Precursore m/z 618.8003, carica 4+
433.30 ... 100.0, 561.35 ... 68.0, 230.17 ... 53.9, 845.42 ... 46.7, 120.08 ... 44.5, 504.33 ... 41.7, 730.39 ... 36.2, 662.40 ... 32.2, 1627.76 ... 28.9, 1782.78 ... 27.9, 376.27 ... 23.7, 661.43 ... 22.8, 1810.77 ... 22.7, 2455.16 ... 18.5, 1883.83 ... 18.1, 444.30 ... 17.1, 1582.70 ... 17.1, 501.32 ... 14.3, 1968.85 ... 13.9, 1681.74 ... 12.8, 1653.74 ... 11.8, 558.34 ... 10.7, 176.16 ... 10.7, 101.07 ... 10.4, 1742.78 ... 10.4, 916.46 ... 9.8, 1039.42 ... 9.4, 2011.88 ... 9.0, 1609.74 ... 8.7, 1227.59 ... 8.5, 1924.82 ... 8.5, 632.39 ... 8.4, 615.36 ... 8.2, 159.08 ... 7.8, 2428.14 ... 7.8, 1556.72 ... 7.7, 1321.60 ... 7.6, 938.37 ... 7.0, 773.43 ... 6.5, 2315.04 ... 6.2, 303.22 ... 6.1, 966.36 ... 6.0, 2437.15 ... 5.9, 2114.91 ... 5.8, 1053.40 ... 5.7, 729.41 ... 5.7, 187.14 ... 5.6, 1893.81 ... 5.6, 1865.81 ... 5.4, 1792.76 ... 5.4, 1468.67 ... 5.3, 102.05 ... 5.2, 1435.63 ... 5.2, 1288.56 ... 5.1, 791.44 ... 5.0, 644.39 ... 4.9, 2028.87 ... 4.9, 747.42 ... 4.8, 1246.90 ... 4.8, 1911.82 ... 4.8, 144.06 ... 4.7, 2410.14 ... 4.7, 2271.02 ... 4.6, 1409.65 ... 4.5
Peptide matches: none found
Precursor neutral mass: 2471.172 Da

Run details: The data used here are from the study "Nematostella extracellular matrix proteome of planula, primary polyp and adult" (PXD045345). The biological material was derived from Nematostella vectensis. Conditions of this sample: material: decellularized mesoglea (extracellular matrix). enzyme=trypsin. Mass spectrometer used: Q Exactive.